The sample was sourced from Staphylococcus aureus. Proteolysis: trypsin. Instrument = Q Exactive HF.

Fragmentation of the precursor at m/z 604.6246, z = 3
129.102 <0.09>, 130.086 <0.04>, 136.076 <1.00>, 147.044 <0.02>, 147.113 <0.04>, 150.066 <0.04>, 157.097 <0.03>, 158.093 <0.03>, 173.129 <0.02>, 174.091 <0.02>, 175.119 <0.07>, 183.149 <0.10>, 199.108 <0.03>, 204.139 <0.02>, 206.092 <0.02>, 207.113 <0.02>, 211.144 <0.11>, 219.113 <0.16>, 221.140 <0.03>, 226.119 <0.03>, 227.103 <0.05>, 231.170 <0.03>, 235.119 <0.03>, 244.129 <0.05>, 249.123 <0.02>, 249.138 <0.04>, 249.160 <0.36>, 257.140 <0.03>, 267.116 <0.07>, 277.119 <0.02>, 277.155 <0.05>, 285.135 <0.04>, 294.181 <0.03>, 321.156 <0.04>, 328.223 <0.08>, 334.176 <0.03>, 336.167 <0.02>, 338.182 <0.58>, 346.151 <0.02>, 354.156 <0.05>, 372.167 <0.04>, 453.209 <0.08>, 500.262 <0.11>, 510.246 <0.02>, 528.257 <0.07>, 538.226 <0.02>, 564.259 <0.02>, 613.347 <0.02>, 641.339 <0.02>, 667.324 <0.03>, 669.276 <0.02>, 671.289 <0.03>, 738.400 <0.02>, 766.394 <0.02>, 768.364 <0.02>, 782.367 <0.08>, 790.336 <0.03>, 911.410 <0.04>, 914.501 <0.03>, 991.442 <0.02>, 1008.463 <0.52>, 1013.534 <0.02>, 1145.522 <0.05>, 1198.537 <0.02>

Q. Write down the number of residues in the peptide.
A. Number of residues: 15.

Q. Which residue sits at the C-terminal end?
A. Arginine, written R.

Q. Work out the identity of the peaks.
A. 129.102 is internal GV-CO, 136.076 is Imm-Y, 157.097 is internal GV, 158.093 is y1-NH3, 175.119 is y1, 199.108 is internal PE-CO, 226.119 is internal GVS-H2O, 227.103 is internal PE, 235.119 is internal HP, 244.129 is internal GVS, 249.160 is a2, 257.140 is internal FH-CO, 277.155 is b2, 285.135 is internal FH, 321.156 is y2-NH3, 334.176 is b3, 338.182 is y2, 354.156 is internal SFH-H2O, 372.167 is internal SFH, 453.209 is y3, 564.259 is y9-H2O++, 671.289 is internal PELTDD, 768.364 is y13++, 782.367 is y6, 911.410 is y7, 991.442 is y8-NH3, 1008.463 is y8, 1145.522 is y9

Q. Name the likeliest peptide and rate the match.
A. YLGVSFHPELTDDYR
Chance of being right: 99%

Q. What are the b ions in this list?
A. b2 and b3.

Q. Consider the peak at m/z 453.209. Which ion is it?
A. Peak m/z 453.209 -> y3: the last 3 residues (DYR), charge 1+.